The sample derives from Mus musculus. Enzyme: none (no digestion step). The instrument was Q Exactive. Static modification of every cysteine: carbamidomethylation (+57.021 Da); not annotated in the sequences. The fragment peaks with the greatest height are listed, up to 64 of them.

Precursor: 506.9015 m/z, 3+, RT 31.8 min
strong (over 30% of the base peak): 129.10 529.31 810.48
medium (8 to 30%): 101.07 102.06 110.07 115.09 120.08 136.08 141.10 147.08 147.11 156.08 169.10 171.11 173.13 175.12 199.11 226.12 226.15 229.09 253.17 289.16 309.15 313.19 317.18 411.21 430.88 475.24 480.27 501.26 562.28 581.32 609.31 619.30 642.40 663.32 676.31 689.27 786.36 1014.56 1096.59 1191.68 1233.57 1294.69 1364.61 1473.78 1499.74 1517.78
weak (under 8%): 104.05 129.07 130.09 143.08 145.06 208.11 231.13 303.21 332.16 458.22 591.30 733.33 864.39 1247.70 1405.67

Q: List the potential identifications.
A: GPMKSGGGGGGGGSWGGR
Confidence: confident, 99%

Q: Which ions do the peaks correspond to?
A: 475.24 [y4], 289.16 [y3], 175.12 [y1], 676.31 [y7], 619.30 [y6], 562.28 [y5], 1233.57 [y15], 1364.61 [y16], 786.36 [b10], 733.33 [y8], 104.05 [imm. M], 458.22 [y4-NH3]

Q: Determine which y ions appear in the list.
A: y1, y3, y4, y5, y6, y7, y8, y15 and y16.